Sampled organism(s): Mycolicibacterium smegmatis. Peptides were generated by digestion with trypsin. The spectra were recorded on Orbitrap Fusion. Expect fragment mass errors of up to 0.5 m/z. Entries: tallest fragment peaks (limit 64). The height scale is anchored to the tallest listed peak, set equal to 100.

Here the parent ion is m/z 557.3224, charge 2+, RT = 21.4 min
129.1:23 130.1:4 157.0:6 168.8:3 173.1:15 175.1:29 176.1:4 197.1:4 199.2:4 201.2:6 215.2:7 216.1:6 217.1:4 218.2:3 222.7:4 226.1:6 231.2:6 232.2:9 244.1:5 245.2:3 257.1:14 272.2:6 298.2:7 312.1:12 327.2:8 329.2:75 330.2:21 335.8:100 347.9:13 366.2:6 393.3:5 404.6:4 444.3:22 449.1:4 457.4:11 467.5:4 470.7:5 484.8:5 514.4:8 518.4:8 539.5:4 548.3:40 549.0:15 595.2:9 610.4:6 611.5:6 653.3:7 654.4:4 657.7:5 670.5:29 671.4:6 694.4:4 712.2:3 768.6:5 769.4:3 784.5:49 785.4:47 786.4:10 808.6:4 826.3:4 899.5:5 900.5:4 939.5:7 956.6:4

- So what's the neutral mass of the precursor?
  1112.630 Da, from (m/z − 1.00728) × 2.

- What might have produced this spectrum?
    SIKDPELRR - 99%

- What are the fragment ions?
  [(175.1, "y1"), (457.4, "y7++"), (201.2, "b2"), (329.2, "b3"), (939.5, "b8"), (312.1, "b3-NH3"), (173.1, "a2"), (335.8, "y5++ or b6++"), (444.3, "y3 or b4"), (670.5, "y5 or b6"), (548.3, "precursor-H2O++")]

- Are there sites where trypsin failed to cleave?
  Uncut after K3 and R8; total 2.

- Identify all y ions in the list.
  y1 and y7.

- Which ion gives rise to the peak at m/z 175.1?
  The signal at m/z 175.1 corresponds to y1, namely the last residue (R), charge 1+.

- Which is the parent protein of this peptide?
  Monooxygenase (MSMEG_1030, A0QR91), residues 273 to 281.